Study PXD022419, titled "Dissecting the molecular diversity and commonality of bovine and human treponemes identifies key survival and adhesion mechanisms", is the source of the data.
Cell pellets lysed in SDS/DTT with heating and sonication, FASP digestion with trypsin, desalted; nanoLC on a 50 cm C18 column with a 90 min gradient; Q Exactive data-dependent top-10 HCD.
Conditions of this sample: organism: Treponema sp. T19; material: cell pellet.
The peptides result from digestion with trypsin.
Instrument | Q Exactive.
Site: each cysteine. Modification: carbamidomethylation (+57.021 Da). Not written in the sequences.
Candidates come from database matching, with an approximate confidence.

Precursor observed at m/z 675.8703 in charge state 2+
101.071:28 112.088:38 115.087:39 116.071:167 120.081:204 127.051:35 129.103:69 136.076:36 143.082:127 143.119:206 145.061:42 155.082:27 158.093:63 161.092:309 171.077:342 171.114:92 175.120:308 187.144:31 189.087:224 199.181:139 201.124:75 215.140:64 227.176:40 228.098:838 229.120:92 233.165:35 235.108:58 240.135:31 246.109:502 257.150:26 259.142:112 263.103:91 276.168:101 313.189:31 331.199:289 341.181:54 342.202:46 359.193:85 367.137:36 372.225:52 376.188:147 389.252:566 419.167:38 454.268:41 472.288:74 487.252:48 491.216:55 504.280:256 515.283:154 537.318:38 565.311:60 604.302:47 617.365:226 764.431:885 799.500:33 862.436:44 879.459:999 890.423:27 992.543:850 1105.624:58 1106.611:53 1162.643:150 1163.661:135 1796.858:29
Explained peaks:
- y1, 175.120
- y2, 276.168
- y3, 389.252
- y4, 504.280
- y5, 617.365
- y6, 764.431
- y7, 879.459
- y8, 992.543
- y9, 1105.624
- y10, 1162.643
- b2, 189.087
- b3, 246.109
- b4, 359.193
- y1-17, 158.093
- y2-17, 259.142
- y3-17, 372.225
- y4-17, 487.252
- y7-17, 862.436
- b2-18, 171.077
- b3-18, 228.098
- b4-18, 341.181
- b5-18, 454.268
- a2, 161.092
- a4, 331.199
- SG-18 internal, 127.051
- GL-28 internal, 143.119
- SG internal, 145.061
- GL internal, 171.114
- LT-28 internal, 187.144
- LL-28 internal, 199.181
- LD-28 internal, 201.124
- LT internal, 215.140
- LL internal, 227.176
- LD internal, 229.120
- DF-28 internal, 235.108
- DF internal, 263.103
- LLD internal, 342.202
- LDF internal, 376.188
- DFID internal, 491.216
- imm(R-17), 112.088
- imm(F), 120.081
Peptide call: TSGLLDFIDLTR
Reliability: high
Runners-up: none close
Modifications: none
Molecular formula: C60H99N15O20
Calculated mass: 1349.7191 Da
Error: +5.2 ppm
Explained intensity: 87%
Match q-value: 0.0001
Neutral mass: 1349.726 Da
Order not fixed by the main ion series: T1-S2